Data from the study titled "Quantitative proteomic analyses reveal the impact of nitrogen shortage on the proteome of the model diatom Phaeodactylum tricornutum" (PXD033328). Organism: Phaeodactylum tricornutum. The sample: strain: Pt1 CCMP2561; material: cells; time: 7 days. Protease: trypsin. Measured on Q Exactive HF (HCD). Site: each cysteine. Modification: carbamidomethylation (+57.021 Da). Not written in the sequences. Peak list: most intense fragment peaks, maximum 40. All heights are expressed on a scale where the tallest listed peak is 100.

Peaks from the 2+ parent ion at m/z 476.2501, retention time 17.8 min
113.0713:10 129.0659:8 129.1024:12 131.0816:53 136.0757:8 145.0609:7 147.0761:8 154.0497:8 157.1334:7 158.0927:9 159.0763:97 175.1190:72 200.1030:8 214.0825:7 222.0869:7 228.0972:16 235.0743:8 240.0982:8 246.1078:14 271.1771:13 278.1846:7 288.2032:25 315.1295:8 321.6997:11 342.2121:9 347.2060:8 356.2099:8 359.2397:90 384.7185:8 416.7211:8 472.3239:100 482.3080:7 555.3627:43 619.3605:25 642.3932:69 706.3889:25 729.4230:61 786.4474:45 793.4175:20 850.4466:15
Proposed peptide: TGSSM(+15.99)IAIR, probability 99%
Molecular formula: C38H70N12O14S | Monoisotopic mass: 950.4855 Da | Mass error: +0.1 ppm | Matched intensity: 86% | Bond coverage: 8 of 8 | Organism: Phaeodactylum tricornutum | Measured neutral mass: 950.486 Da | Stretches of unproven order: none
Ion assignments:
175.1190 y1
288.2032 y2
359.2397 y3
472.3239 y4
619.3605 y5
706.3889 y6
793.4175 y7
850.4466 y8
159.0763 b2
246.1078 b3
158.0927 y1-NH3
271.1771 y2-NH3
342.2121 y3-NH3
555.3627 y5-CH4SO
642.3932 y6-CH4SO
729.4230 y7-CH4SO
786.4474 y8-CH4SO
416.7211 y8-H2O²⁺
228.0972 b3-H2O
315.1295 b4-H2O
131.0816 a2
145.0609 internal GS
235.0743 internal SM(+15.99)